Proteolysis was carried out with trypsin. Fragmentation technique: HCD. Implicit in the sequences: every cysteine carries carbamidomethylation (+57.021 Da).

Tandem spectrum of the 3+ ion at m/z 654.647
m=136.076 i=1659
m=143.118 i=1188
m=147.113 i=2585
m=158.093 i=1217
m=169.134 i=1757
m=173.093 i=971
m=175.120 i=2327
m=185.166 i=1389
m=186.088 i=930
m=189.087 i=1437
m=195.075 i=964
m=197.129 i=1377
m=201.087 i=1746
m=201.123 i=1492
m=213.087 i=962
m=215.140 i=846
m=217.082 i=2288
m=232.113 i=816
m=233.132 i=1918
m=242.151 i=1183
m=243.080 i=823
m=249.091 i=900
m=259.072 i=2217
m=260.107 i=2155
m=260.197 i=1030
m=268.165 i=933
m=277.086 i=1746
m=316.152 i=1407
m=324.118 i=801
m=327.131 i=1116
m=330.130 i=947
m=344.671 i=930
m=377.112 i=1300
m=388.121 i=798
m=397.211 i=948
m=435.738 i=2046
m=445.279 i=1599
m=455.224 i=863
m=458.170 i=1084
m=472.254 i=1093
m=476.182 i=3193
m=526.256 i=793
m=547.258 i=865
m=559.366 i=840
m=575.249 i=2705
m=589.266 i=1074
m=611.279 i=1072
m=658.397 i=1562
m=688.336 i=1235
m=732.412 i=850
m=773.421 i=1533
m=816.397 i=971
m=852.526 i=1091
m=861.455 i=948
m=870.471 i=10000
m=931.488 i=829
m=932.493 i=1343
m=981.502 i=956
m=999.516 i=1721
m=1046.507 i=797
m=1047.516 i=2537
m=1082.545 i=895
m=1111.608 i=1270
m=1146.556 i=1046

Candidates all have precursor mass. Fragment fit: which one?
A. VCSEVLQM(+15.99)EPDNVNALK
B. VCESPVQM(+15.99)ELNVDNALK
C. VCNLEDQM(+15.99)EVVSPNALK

A

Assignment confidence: 0.99
Fragment ions: 147.113: y1; 232.113: a2; 260.107: b2; 260.197: y2; 316.152: SEV internal; 327.131: PDN internal; 377.112: CSE internal; 435.738: y8++; 445.279: y4; 458.170: b4-H2O; 476.182: b4; 547.258: a5; 575.249: b5; 611.279: PDNVNA internal; 658.397: y6; 688.336: b6; 773.421: y7; 816.397: b7; 870.471: y8; 981.502: y9-H2O; 999.516: y9; 1082.545: y10-CH4SO; 1146.556: y10